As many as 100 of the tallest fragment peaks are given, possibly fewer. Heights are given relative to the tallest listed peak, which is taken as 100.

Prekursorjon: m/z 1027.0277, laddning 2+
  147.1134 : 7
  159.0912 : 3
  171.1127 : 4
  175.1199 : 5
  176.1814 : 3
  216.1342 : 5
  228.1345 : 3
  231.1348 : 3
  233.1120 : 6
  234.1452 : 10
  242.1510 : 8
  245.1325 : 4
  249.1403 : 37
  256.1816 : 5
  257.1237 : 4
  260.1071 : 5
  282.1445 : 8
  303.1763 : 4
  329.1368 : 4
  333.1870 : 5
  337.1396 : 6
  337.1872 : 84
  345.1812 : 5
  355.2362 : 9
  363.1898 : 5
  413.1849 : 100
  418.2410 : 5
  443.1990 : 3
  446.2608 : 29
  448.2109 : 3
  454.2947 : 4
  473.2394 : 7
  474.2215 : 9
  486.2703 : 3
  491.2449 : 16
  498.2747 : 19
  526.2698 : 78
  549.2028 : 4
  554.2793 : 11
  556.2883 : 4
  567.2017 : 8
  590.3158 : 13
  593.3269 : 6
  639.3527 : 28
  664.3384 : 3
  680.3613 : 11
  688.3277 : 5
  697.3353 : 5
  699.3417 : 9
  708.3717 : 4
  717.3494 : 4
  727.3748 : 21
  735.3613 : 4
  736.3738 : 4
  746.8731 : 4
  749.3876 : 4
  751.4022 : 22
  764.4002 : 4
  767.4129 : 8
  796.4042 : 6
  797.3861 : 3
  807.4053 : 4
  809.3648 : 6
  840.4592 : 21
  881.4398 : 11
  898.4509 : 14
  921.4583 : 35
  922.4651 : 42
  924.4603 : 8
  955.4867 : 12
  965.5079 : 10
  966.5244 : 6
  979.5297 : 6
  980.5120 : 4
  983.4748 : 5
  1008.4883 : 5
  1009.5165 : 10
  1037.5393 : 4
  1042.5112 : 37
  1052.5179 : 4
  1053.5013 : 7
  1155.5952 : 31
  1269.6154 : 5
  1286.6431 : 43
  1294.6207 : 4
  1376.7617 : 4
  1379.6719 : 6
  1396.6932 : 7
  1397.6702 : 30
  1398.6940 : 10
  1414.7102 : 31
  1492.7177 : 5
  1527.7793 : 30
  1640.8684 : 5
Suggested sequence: (pyro)-QGLMLLQMLSDLHVQESK
Conf.: 0.99
Runners-up: none in contention
Modified residues: cyclisation to pyroglutamate on the N-terminus
Elemental formula: C89H149N23O28S2
Intensity explained: 56%
Backbone bonds with an ion: 15 of 17
Protein: Multimerin-1 (Mmrn1, B2RPV6)
Precursor neutral mass: 2052.041 Da
Order taken from the database: Q1-L3
Peak labels:
413.1849,b4+
526.2698,b5+
1286.6431,y11+
1042.5112,y9+
1155.5952,y10+
1414.7102,y12+
1527.7793,y13+
1397.6702,y12-NH3+
639.3527,b6+
840.4592,y7+
727.3748,y6+
498.2747,a5+
491.2449,y4+
898.4509,b8+
590.3158,y5+
955.4867,y8+
881.4398,b8-NH3+
234.1452,y2+
474.2215,y4-NH3+
699.3417,y12-NH3++
355.2362,int. LLQ
767.4129,b7+
282.1445,b3+
242.1510,int. LQ
473.2394,y4-H2O+
147.1134,y1+
1396.6932,y12-H2O+
1640.8684,y14+
345.1812,y3-H2O+
1269.6154,y11-NH3+
216.1342,y2-H2O+
363.1898,y3+
260.1071,int. QM
245.1325,int. LM
764.4002,y13++
171.1127,int. GL
228.1345,int. VQ

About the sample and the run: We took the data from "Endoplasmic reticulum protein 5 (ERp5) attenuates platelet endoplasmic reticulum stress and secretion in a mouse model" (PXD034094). Taxon: Mus musculus. Recorded for this sample: genotype: wild type; material: platelet releasate; treatment: thrombin 0.5 U/ml; time: 5 min; sex: male. The proteins were cleaved with trypsin. Tandem mass spectra were obtained on Q Exactive HF by means of HCD fragmentation.